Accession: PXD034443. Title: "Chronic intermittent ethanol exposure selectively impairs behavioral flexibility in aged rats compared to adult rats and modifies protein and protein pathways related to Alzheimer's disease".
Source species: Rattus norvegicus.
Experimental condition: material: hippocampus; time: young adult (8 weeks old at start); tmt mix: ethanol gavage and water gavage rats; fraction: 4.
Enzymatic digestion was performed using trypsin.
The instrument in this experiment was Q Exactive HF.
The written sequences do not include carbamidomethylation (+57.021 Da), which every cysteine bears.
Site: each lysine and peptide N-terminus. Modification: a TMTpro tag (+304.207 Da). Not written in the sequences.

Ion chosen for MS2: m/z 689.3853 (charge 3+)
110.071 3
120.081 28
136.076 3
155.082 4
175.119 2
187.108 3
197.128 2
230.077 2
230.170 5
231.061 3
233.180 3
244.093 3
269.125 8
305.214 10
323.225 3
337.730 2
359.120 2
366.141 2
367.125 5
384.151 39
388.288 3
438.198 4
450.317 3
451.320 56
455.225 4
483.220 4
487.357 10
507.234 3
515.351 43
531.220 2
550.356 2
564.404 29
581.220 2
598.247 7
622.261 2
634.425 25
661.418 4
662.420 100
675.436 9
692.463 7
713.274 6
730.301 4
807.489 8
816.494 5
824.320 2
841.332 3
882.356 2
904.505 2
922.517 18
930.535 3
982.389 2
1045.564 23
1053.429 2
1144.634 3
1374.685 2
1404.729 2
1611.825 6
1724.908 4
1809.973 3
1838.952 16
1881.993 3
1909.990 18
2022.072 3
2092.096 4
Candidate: PLFPGNDVDDQLK, probability 0.99
Modifications: only the fixed ones; Formula: C81[13C]14H150N18[15N]4O28; Intensity explained: 76%; Bonds covered: 10 of 12; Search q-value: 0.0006; Protein match: Cyclin-dependent kinase 5 (Cdk5, Q03114); Organism: Rattus norvegicus; Observed mass: 2065.134 Da; Residues whose order the peaks leave open: P1-L2, P4-G5
Assignments: 120.081 imm(F), 155.082 PG internal, 230.077 ND internal, 231.061 DD internal, 244.093 DQ internal, 269.125 PGN internal, 305.214 cleaved tag, 359.120 DDQ internal, 384.151 PGND internal, 451.320 y1, 483.220 PGNDV internal, 487.357 a2, 515.351 b2, 564.404 y2, 598.247 PGNDVD internal, 634.425 a3, 662.420 b3, 675.436 y3-NH3, 692.463 y3, 807.489 y4, 816.494 b5, 904.505 y5-H2O, 922.517 y5, 930.535 b6, 1045.564 b7, 1144.634 b8, 1374.685 b10, 1404.729 y10